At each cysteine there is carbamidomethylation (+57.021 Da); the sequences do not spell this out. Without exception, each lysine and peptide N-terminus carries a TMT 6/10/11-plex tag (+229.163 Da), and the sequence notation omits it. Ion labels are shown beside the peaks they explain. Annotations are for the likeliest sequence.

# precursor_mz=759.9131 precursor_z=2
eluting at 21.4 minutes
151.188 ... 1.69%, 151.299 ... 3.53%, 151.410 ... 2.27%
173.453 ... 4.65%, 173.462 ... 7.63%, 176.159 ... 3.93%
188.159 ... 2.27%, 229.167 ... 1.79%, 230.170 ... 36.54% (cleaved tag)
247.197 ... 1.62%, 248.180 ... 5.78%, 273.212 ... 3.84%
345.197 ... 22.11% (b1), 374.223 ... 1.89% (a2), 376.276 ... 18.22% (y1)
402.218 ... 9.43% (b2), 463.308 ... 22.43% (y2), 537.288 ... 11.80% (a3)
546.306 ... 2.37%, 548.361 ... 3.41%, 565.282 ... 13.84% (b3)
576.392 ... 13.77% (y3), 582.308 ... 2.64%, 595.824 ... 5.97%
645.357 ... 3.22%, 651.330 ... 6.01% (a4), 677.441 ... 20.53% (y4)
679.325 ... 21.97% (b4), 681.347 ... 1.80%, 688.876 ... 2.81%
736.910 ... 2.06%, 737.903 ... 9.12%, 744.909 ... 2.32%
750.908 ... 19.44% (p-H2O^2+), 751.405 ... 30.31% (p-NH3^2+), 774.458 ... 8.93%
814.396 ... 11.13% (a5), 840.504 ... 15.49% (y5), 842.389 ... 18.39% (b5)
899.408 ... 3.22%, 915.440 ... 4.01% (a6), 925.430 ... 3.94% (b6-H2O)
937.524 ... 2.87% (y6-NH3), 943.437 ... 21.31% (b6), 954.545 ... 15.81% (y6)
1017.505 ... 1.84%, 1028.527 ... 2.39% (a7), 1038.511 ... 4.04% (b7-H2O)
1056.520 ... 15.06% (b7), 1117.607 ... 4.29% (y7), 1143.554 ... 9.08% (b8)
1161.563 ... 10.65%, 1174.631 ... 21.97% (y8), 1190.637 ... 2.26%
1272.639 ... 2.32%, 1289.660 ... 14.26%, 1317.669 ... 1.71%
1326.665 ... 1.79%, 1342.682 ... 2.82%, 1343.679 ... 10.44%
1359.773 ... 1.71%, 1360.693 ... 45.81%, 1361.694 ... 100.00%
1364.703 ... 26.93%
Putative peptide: DGYNYTLSK
Posterior probability: 99%
Runners-up: -
PTMs: only the fixed ones
Molecular formula: C63[13C]8H109N13[15N]2O21
Calculated mass: 1517.8132 Da
Intensity explained: 56%
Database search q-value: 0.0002
Taxon: Homo sapiens
Residues whose order the peaks leave open: none

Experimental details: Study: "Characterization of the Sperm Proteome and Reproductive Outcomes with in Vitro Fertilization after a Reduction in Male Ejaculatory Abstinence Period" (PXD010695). This sample is of Homo sapiens origin. The digesting enzyme was trypsin. Fragmentation by HCD; spectra measured on Orbitrap Fusion.